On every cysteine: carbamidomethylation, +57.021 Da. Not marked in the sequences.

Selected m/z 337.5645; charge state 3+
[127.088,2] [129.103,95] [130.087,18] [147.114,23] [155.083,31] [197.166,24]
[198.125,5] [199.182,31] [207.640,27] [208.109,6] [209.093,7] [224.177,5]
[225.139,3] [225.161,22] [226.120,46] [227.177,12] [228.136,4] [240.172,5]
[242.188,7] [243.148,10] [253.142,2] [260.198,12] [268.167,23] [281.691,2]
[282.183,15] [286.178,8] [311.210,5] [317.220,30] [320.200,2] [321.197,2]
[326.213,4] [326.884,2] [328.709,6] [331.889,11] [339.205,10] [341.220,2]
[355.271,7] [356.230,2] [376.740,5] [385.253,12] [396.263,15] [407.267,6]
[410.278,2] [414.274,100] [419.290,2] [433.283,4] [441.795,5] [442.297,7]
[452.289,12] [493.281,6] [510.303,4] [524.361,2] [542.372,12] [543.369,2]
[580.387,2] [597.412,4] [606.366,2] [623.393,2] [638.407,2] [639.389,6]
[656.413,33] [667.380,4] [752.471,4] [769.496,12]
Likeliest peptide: KLLNKPGLK [99%]
Elemental formula: C47H87N13O11; Calculated mass: 1009.6648 Da; Share of listed intensity explained: 77%
Peaks accounted for:
127.088: internal PG-CO
129.103: y1-H2O
130.087: y1-NH3
147.114: y1
155.083: internal PG
199.182: internal LL-CO
207.640: y4++
224.177: b2-H2O
225.161: b2-NH3
227.177: internal LL
228.136: internal LN
242.188: b2
243.148: internal NK
260.198: y2
268.167: internal PGL
317.220: y3
320.200: y6-NH3++
328.709: y6++
331.889: precursor-NH3+++
341.220: internal LLN
355.271: b3
356.230: internal LNK
376.740: y7-NH3++
385.253: y7++
396.263: y4-H2O
414.274: y4
433.283: y8-NH3++
441.795: y8++
452.289: b4-NH3
542.372: y5
580.387: b5-NH3
597.412: b5
639.389: y6-NH3
656.413: y6
752.471: y7-NH3
769.496: y7

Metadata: Sample organism: Homo sapiens. The fragments were produced by HCD.